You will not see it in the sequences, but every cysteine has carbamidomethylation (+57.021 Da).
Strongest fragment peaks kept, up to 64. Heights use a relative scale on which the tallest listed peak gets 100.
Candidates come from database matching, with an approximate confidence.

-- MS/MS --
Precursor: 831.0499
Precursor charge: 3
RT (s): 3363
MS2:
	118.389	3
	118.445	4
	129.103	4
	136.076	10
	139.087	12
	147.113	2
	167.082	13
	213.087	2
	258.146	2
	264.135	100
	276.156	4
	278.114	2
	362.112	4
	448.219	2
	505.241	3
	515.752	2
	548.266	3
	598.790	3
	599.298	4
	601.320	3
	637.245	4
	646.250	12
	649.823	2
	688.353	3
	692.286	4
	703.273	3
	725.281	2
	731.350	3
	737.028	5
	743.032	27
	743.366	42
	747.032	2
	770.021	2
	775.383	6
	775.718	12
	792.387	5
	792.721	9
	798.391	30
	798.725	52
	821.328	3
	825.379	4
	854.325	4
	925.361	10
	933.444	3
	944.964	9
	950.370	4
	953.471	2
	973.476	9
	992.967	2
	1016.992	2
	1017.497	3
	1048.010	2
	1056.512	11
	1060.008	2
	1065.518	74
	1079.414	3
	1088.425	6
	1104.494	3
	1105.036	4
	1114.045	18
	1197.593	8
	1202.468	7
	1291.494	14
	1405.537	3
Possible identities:
* S(ph)PPPSGPPSATHTPFHQSPVEEK, probability 99%
Mods: phosphorylation on S1
Calculated mass: 2490.1217 Da
Intensity explained: 75%
Bond coverage: 13 of 22
Peptide ends: one end was not made by the enzyme
Ions assigned: y1 147.113, y2 276.156, y5 601.320, y6 688.353, y8 953.471, y10 1197.593, y10 2+ 599.298, y11 2+ 649.823, y17 2+ 944.964, y18 2+ 973.476, y19 2+ 1016.992, y20 2+ 1065.518, y21 2+ 1114.045, y21 3+ 743.032, y22 3+ 775.383, b3 362.112, y1-H2O 129.103, y2-H2O 258.146, y20-H2O 2+ 1056.512, y21-H2O 2+ 1105.036, b2-H3PO4 167.082, b3-H3PO4 264.135, b5-H3PO4 448.219, b6-H3PO4 505.241, b12-H3PO4 2+ 548.266, b13-H3PO4 2+ 598.790, prec-H3PO4 3+ 798.391, prec-NH3 3+ 825.379, y21 3+ iso1 743.366, y22 3+ iso1 775.718, prec-H3PO4 3+ iso1 798.725, y19 2+ iso1 1017.497

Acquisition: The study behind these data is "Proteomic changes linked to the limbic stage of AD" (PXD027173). Sample organism: Homo sapiens. The sample: material: brain tissue, entorhinal cortex; clinical group: Alzheimer's disease (Braak stage III-IV); extract: Fe(III)-IMAC phosphopeptide enrichment. Peptides were produced with trypsin as the protease. Run on Q Exactive HF, fragmented with HCD.